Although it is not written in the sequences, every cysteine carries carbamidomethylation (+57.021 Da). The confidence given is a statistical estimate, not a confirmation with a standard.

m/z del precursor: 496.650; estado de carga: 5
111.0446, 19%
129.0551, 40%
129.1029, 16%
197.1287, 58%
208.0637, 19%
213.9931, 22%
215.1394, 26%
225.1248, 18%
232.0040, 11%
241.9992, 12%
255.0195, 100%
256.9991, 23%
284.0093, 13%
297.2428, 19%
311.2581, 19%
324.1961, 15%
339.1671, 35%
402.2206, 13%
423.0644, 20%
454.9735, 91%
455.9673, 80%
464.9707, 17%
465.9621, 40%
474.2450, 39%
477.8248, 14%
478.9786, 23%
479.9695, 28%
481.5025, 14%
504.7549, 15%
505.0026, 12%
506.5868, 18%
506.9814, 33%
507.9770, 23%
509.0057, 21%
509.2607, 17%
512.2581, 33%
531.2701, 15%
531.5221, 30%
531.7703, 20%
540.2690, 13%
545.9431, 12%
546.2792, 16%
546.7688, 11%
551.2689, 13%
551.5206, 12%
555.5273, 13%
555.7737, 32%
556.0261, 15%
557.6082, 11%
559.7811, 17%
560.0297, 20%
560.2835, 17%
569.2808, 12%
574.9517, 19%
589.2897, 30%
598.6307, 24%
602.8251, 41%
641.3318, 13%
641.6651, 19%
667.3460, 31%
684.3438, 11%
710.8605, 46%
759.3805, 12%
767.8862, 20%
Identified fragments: 324.20 = y(5)²⁺; 602.83 = y(10)²⁺; 402.22 = y(10)³⁺; 667.35 = y(11)²⁺; 710.86 = y(12)²⁺; 474.25 = y(12)³⁺; 767.89 = y(13)²⁺; 512.26 = y(13)³⁺; 545.94 = y(14)³⁺; 574.95 = y(15)³⁺; 598.63 = y(16)³⁺; 641.33 = y(17)³⁺; 684.34 = y(18)³⁺; 225.12 = b(2)-H2O; 339.17 = b(3)-H2O; 215.14 = a(2); 546.28 = y(14)³⁺ M+1; 641.67 = y(17)³⁺ M+1
Call: ELNAEKASTNSETNRGESEKKR via the M+1 peak
Posterior probability: 90%
Modifications: none; Calculated monoisotopic mass: 2477.2106 Da; Organism: Homo sapiens; Precursor neutral mass: 2478.214 Da (M+1 peak); Residues the ladder does not order: E1-A4, T13-E17, S18-R22

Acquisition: Organism of origin: Homo sapiens. enzyme=trypsin. MS2 fragmentation method: HCD.